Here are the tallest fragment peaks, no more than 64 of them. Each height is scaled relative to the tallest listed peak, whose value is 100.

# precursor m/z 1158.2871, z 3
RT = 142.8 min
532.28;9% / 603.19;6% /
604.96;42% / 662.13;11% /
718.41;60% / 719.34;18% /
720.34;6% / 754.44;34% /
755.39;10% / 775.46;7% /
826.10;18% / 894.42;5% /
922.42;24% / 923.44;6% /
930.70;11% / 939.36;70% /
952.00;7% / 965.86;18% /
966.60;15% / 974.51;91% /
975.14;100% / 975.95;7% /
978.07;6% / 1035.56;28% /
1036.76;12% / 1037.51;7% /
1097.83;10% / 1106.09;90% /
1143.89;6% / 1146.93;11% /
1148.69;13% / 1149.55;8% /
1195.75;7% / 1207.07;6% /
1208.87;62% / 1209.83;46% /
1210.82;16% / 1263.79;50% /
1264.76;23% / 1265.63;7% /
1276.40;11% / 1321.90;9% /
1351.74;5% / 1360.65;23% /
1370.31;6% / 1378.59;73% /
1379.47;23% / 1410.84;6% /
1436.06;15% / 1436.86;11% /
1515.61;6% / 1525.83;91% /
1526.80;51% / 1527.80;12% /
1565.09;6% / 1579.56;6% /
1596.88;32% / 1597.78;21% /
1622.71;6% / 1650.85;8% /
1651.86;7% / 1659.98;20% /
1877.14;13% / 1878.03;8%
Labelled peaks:
- 754.44: y7
- 1208.87: y9
- 604.96: y9++
- 1321.90: y10
- 826.10: y13++
- 1877.14: y15
- 939.36: y15++
- 974.51: y16++
- 1106.09: y18++
- 1276.40: y21++
- 1378.59: y23++
- 532.28: b3
- 718.41: b5
- 775.46: b6
- 922.42: b7
- 1035.56: b8
- 1148.69: b9
- 1263.79: b10
- 1410.84: b11
- 1525.83: b12
- 1596.88: b13
- 1360.65: b21++
- 1565.09: b25++
- 965.86: y16-H2O++
- 1436.06: y24++ or y11
- 719.34: b5 isotope
- 755.39: y7 isotope
- 923.44: b7 isotope
- 1036.76: b8 isotope
- 1149.55: b9 isotope
- 1209.83: y9 isotope
- 1264.76: b10 isotope
- 1526.80: b12 isotope
- 1597.78: b13 isotope
- 1878.03: y15 isotope
Putative IDs:
1. (+229.16)-SQSADGFLIDFDAPENTNLPK(+229.16)PQAILGR, probability 0.99
Monoisotopic mass: 3471.8404 Da; Mass error: -0.3 ppm; Matched intensity: 76%; Source protein: Uncharacterized protein (PAPYR_7483, A0ABQ8UD57); Location: 549-576; Species: Paratrimastix pyriformis; Observed mass: 3471.839 Da; Residues the ladder does not order: S1-S3, A4-D5, P14-E15, N16-N18, P20-K21, P22-I25, L26-R28

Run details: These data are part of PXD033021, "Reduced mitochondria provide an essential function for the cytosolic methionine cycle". Taxon: Paratrimastix pyriformis. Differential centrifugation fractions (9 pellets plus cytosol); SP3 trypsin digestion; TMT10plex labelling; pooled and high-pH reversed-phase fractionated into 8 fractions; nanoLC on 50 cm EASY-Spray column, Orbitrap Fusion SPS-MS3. The sample: material: cells; tmt channels: differential centrifugation subcellular fractions (LOPIT). Digested with trypsin. Fragment spectra were generated by CID and measured on Orbitrap Fusion. Fragment tolerance: 0.5 m/z.